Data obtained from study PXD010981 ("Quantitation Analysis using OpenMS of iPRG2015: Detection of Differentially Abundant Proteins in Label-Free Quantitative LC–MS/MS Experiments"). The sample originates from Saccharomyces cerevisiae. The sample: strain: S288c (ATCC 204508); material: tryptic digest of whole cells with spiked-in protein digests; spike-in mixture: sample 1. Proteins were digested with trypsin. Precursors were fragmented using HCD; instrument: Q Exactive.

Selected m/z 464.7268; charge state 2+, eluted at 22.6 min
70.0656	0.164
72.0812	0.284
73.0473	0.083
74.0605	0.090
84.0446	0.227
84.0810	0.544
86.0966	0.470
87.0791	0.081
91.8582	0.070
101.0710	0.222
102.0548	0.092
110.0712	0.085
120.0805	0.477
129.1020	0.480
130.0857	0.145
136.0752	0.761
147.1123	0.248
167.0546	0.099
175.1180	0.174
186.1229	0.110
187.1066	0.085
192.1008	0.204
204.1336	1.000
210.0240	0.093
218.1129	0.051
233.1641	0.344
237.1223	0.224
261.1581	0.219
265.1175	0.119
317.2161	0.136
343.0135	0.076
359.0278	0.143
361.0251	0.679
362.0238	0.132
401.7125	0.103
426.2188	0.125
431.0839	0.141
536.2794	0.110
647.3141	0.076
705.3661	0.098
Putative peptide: YTQFQNK
Confidence: near certain
Not ruled out: none
Modifications: none
Elemental formula: C42H61N11O13
Calculated monoisotopic mass: 927.4450 Da
Precursor error: -6.4 ppm
Cleavages seen: 4 of 6
Protein: Serine/threonine-protein kinase AKL1 (AKL1, P38080)
Organism: Saccharomyces cerevisiae
Neutral mass: 927.439 Da
Assigned peaks: 136.0752 [imm Y], 84.0810 [imm K-NH3], 129.1020 [y1-H2O], 120.0805 [imm F], 147.1123 [y1], 84.0446 [imm Q-NH3], 237.1223 [a2], 101.0710 [imm Q], 261.1581 [y2], 130.0857 [y1-NH3], 265.1175 [b2], 536.2794 [y4], 74.0605 [imm T], 647.3141 [y5-NH3]